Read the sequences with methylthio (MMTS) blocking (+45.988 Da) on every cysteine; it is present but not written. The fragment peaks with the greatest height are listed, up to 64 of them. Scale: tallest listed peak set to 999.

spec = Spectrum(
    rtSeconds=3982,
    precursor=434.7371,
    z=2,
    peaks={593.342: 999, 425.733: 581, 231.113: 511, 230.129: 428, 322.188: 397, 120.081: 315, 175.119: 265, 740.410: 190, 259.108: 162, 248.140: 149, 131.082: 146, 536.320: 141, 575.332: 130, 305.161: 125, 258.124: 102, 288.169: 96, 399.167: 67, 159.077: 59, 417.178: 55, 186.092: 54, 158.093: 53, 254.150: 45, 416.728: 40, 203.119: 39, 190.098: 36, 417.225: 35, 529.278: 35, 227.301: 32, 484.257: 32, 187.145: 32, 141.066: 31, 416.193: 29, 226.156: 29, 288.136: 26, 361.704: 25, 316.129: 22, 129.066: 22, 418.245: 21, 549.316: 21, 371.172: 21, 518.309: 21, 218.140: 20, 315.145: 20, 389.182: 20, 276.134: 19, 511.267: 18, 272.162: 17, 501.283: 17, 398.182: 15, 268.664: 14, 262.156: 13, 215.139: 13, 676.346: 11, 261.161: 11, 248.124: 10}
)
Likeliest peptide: QFGTIFR - high, 99%
PTMs: none
Share of listed intensity explained: 74%
Bonds covered: 5 of 6
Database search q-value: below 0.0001
Precursor neutral mass: 867.460 Da
Order not shown by the fragments: T4-I5
Peak annotations:
120.081: imm(F)
131.082: internal GT-CO
141.066: internal GT-H2O
158.093: y(1)-NH3+
159.077: internal GT
175.119: y(1)+
187.145: internal TI-CO
215.139: internal TI
248.140: a(2)+
254.150: internal GTI-H2O
258.124: b(2)-H2O+
259.108: b(2)-NH3+
261.161: internal IF
268.664: y(4)++
272.162: internal GTI
276.134: b(2)+
288.169: y(5)-H2O++
305.161: a(3)+
315.145: b(3)-H2O+
316.129: b(3)-NH3+
322.188: y(2)+
361.704: y(6)-H2O++
416.193: b(4)-H2O+
417.178: b(4)-NH3+
418.245: y(3)-NH3+
425.733: precursor-H2O++
518.309: y(4)-H2O+
529.278: b(5)-H2O+
536.320: y(4)+
575.332: y(5)-H2O+
593.342: y(5)+
676.346: b(6)-H2O+
740.410: y(6)+

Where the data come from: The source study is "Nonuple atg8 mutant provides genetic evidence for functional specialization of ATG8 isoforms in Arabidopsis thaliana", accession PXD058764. The biological material was derived from Arabidopsis thaliana. Cleavage enzyme: trypsin. MS instrument: Orbitrap Exploris 480 | fragmentation: HCD.